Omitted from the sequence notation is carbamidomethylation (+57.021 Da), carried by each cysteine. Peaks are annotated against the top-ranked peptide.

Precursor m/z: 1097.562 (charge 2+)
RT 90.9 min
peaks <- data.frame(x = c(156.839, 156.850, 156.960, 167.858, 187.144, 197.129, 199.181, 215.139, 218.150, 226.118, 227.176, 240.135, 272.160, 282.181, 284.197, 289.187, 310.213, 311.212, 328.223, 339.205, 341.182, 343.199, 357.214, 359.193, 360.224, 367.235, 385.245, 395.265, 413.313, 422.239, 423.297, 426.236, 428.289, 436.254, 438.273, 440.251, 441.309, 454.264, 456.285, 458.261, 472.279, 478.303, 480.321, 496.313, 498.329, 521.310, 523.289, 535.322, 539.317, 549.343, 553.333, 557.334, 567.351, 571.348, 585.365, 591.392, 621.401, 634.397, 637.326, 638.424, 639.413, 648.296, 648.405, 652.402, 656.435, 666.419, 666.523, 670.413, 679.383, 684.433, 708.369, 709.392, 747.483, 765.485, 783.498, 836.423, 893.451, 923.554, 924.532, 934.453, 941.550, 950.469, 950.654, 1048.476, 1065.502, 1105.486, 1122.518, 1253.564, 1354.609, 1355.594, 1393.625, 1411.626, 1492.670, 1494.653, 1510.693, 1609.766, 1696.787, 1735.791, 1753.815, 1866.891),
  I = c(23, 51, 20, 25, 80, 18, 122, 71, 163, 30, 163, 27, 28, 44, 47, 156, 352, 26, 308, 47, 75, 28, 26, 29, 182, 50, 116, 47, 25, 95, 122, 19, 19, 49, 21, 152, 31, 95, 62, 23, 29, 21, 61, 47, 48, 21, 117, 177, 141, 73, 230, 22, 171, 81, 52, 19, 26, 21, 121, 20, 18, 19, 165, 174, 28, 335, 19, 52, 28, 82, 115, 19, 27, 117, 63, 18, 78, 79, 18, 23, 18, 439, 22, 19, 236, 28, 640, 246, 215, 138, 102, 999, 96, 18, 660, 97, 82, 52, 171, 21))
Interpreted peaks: y2 +AK (218.150) | y3 +A (289.187) | y4 +A (360.224) | y5 +Y (523.289) | y6 +N (637.326) | y7 +A (708.369) | y8 +Q (836.423) | y9 +G (893.451) | y10 +G (950.469) | y11 +N[Deamidated] (1065.502) | y12 +G (1122.518) | y13 +M (1253.564) | y14 +T (1354.609) | y15 +G (1411.626) | y16 +V (1510.693) | y17 +V (1609.766) | y18 +S (1696.787) | y19 +G (1753.815) | y20 +I (1866.891) | b2 +II (227.176) | b3 +T (328.223) | b4 +I (441.309) | b5 +G (498.329) | b6 +S (585.365) | b7 +V (684.433) | b8 +V (783.498) | y3-NH3 (272.160) | y4-NH3 (343.199) | y11-NH3 (1048.476) | y12-NH3 (1105.486) | y15-H2O (1393.625) | y16-H2O (1492.670) | y19-H2O (1735.791) | b3-H2O (310.213) | b4-H2O (423.297) | b5-H2O (480.321) | b6-H2O (567.351) | b7-H2O (666.419) | b8-H2O (765.485) | b10-H2O (923.554) | a2 (199.181) | a4 (413.313) | a7 (656.435) | internal-IT-CO (187.144) | internal-IT-H2O (197.129) | internal-IT (215.139) | internal-IGSV (357.214) | internal-TIGS (359.193) | internal-ITIG (385.245)
Best hit: IITIGSVVGTMGN[Deamidated]GGQANYAAAK
Estimated confidence: 0.99
Intensity explained: 74% | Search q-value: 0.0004 | From protein: 3-oxoacyl-[acyl-carrier-protein] reductase FabG (fabG, P0AEK2) | Stretches of unproven order: A22-K23

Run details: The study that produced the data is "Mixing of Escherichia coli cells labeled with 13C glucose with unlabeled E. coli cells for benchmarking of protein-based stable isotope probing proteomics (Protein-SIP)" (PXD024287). Sample species: Escherichia coli. Cleaved with trypsin. Instrument: Q Exactive Plus; fragmentation: HCD.